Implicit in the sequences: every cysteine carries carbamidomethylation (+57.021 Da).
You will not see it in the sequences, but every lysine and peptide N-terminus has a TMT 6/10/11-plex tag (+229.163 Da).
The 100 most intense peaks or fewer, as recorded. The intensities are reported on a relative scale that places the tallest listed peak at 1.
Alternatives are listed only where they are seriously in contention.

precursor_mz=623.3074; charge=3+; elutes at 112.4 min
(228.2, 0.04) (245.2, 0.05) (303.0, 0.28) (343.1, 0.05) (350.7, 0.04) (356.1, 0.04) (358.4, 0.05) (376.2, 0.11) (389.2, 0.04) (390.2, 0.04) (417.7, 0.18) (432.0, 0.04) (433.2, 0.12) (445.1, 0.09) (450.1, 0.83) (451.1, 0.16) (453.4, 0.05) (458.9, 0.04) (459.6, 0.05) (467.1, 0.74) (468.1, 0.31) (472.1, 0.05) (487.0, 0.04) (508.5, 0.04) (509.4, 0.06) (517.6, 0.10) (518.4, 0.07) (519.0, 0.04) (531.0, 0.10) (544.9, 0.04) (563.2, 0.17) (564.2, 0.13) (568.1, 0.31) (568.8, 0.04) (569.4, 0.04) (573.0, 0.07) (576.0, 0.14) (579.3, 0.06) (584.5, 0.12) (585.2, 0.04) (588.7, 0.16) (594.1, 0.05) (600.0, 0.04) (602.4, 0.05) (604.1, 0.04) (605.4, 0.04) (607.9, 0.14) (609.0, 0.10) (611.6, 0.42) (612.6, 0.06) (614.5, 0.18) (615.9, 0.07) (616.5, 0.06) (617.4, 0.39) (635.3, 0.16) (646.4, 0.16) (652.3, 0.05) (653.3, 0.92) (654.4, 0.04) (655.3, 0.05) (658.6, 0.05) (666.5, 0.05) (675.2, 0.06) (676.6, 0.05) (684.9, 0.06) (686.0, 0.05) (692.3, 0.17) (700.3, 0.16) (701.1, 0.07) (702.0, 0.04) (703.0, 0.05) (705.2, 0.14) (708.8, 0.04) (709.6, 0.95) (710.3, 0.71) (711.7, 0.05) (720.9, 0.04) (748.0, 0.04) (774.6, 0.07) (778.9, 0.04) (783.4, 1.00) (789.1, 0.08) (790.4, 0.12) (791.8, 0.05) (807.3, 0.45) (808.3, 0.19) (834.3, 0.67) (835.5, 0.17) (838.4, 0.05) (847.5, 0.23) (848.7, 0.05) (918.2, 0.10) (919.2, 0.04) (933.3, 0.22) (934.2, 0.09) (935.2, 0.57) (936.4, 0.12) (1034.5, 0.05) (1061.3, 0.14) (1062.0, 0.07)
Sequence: SQMEEVQDELFQR, very high, 99%
Mods: only the fixed ones
Elemental formula: C76[13C]4H127N20[15N]O28S
Monoisotopic mass: 1866.8985 Da
Precursor error: +1.0 ppm
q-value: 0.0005
Protein match: Epidermal growth factor receptor kinase substrate 8 (Eps8, Q08509)
Position in protein: 684-696
Species: Mus musculus
Marked peaks: 303.0: y2; 417.7: b5^2+; 433.2: y3-NH3; 445.1: b2; 450.1: y3; 451.1: y3 isotope; 467.1: b6^2+; 517.6: y8^2+; 531.0: b7^2+; 563.2: y4; 588.7: b8^2+; 617.4: parent-H2O^3+; 653.3: b9^2+; 675.2: y5-NH3; 692.3: y5; 705.2: b4; 709.6: b10^2+; 783.4: b11^2+; 807.3: y6; 808.3: y6 isotope; 834.3: b5; 835.5: b5 isotope; 847.5: b12^2+; 933.3: b6; 934.2: b6 isotope; 935.2: y7; 936.4: y7 isotope; 1034.5: y8; 1061.3: b7

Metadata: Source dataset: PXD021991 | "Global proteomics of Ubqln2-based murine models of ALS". Species in the dataset: Homo sapiens and Mus musculus. The study asks how loss or mutation of the proteasome shuttle UBQLN2, linked to familial ALS/FTD, changes the proteome of mouse neural tissue. This dataset is one TMT10-plex of hippocampus from Ubqln2 knockout and wild-type littermate male mice. It was split into 12 high-pH reversed-phase fractions, each analysed by SPS-MS3. The sample: material: hippocampus; tmt channels: Ubqln2 knockout and wild type littermates mixed; method: TMT10-plex SPS-MS3, Orbitrap Fusion; fraction: 7. Protease: trypsin. The data were collected using CID fragmentation. Low-resolution MS/MS; allow 0.5 m/z on fragment masses.